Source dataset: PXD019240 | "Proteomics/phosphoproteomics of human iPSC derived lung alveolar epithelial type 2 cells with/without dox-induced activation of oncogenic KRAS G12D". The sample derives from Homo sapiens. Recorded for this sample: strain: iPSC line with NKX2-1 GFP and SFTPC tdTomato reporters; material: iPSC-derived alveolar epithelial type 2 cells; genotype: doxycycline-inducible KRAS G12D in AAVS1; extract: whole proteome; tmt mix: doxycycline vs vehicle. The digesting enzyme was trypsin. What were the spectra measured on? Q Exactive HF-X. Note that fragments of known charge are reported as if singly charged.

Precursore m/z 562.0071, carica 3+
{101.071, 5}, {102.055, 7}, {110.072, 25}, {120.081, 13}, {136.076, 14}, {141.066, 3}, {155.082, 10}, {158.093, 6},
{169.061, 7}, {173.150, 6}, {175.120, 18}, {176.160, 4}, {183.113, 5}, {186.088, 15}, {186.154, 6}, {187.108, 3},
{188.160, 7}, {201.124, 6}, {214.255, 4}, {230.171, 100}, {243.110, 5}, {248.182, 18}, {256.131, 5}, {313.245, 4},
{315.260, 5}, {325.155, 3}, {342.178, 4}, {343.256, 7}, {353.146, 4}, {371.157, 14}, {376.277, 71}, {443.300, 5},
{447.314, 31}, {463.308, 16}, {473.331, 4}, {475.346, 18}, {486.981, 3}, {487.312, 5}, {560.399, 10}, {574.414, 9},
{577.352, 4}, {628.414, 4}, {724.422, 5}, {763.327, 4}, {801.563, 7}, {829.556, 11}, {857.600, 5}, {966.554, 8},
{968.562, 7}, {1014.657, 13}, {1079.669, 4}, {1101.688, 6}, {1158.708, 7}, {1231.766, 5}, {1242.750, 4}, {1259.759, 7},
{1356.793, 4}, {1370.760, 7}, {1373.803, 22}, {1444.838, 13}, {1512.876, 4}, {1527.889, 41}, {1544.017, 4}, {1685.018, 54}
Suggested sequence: (tmt)-LK(tmt)EMFNSK(tmt) (high, 99%)
Modified residues: a TMT 6/10/11-plex tag on the N-terminus, a TMT 6/10/11-plex tag on K2 and a TMT 6/10/11-plex tag on K8; Formula: C68[13C]12H133N14[15N]3O19S; Monoisotopic mass: 1682.9998 Da; Error: -0.2 ppm; Cleavages seen: 6 of 7; Protein's organism: Homo sapiens; Neutral mass: 1682.999 Da
Fragment assignments:
- 102.055: imm E
- 120.081: imm F
- 230.171: tag ion
- 315.260: a1
- 343.256: b1
- 376.277: y1
- 463.308: y2
- 577.352: y3
- 724.422: y4
- 801.563: a3
- 829.556: b3